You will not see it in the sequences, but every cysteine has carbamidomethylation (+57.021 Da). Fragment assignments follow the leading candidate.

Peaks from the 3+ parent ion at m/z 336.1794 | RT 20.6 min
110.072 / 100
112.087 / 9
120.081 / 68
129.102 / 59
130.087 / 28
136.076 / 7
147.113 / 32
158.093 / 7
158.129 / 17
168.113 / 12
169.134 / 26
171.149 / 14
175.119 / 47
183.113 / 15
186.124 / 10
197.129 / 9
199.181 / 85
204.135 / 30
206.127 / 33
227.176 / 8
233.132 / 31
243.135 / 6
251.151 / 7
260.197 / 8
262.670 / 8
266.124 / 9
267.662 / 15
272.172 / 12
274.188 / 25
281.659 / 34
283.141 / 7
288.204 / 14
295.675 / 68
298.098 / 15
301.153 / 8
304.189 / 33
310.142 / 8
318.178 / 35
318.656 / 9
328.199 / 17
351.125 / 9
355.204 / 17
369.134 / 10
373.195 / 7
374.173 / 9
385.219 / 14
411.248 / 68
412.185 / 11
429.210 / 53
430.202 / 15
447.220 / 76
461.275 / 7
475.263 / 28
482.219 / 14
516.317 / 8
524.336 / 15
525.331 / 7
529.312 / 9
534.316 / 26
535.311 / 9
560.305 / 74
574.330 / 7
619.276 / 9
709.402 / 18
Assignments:
- y1, 147.113
- y2, 260.197
- b2, 298.098
- b3, 369.134
- b4, 482.219
- b5, 619.276
- b5(2+), 310.142
- b6(2+), 374.173
- y1-H2O, 129.102
- y1-NH3, 130.087
- b3-H2O, 351.125
- immonium H, 110.072
Candidate: HCAIHQLK (confident)
Modifications: only the fixed ones
Error: -1.4 ppm
Protein's organism: Bombyx mori
Order not shown by the fragments: H1-C2

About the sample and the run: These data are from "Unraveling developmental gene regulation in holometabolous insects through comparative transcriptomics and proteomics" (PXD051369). The sample was taken from Bombyx mori. Sample conditions: material: whole animal; time: pupa, day 3 post-pupation; stage: pupa. Peptides were produced with trypsin as the protease. Mass spectrometer: Orbitrap Exploris 480. Fragmentation method: HCD.